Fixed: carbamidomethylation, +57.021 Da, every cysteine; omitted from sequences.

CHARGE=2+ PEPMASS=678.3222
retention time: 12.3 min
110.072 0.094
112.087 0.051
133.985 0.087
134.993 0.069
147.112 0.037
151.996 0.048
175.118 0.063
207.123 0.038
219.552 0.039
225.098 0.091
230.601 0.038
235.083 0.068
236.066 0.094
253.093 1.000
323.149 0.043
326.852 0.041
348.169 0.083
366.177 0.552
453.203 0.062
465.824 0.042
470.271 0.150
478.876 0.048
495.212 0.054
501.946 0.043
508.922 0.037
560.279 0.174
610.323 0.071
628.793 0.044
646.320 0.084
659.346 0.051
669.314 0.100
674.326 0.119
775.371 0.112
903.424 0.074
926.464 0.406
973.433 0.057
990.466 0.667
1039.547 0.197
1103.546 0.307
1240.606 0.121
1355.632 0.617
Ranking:
1. DHISQTGM(+15.99)PPTR	confident, 99%
PTMs: oxidation on M8
Elemental formula: C55H90N18O20S
Calculated mass: 1354.6299 Da
Matched intensity: 82%
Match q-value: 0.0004
Ions assigned:
  110.072 immonium H
  112.087 immonium R-NH3
  175.118 y1
  225.098 a2
  235.083 b2-H2O
  253.093 b2
  348.169 b3-H2O
  366.177 b3
  453.203 b4
  470.271 y4
  646.320 prec-CH4SO^2
  669.314 prec-H2O^2
  674.326 y6
  775.371 y7
  903.424 y8
  926.464 y9-CH4SO
  973.433 y9-NH3
  990.466 y9
  1039.547 y10-CH4SO
  1103.546 y10
  1240.606 y11
  1355.632 prec

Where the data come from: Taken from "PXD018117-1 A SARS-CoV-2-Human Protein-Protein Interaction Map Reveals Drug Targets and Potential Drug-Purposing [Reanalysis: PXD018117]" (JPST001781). Affinity-purification mass spectrometry was used to map physical interactions between 26 SARS-CoV-2 proteins, used as baits, and human host proteins in cultured human cells, to find druggable host factors. The proteins had been digested by trypsin. The spectra were recorded on Q Exactive Plus.